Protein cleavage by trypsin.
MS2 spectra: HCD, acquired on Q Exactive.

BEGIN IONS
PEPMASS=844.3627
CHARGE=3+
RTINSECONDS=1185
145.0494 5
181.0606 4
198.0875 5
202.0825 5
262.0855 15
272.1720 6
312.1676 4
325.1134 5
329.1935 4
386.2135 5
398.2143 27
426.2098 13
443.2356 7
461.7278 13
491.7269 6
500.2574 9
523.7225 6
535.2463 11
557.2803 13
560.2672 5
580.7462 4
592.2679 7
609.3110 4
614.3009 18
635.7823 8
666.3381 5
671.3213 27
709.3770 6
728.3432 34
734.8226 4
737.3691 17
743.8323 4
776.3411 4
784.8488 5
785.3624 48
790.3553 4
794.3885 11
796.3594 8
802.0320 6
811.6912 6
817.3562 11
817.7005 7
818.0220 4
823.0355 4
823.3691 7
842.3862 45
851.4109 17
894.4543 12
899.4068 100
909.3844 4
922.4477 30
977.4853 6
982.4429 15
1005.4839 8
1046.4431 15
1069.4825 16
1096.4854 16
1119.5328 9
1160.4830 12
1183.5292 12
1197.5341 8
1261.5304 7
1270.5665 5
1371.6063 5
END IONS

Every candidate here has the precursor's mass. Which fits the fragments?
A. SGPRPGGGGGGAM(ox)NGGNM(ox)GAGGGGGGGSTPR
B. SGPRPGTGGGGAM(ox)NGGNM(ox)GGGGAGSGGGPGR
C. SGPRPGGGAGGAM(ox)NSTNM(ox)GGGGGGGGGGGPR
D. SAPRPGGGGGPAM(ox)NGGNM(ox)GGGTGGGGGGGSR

Answer: C
The b and y ions that match come to 4 for A, 8 for B, 33 for C and 3 for D.

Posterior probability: 0.90
Explained peaks:
ion	m/z
y2	272.1720
y3	329.1935
y4	386.2135
y5	443.2356
y6	500.2574
y7	557.2803
y8	614.3009
y9	671.3213
y10	728.3432
y11	785.3624
y12	842.3862
y13	899.4068
y14	1046.4431
y14++	523.7225
y15	1160.4830
y15++	580.7462
y16	1261.5304
b4	398.2143
b7	609.3110
b8	666.3381
b9	737.3691
b10	794.3885
b11	851.4109
b11++	426.2098
b12	922.4477
b12++	461.7278
b13	1069.4825
b13++	535.2463
b14	1183.5292
b14++	592.2679
b15	1270.5665
b15++	635.7823
b16	1371.6063
y3-NH3	312.1676
y14-CH4SO	982.4429
y14-CH4SO++	491.7269
y15-CH4SO	1096.4854
y16-CH4SO	1197.5341
b13-CH4SO	1005.4839
b14-CH4SO	1119.5328
a9	709.3770
a12	894.4543
precursor-CH4SO+++	823.0355
int(NS)	202.0825
int(M(ox)N)	262.0855
precursor-CH4SO+++ iso1	823.3691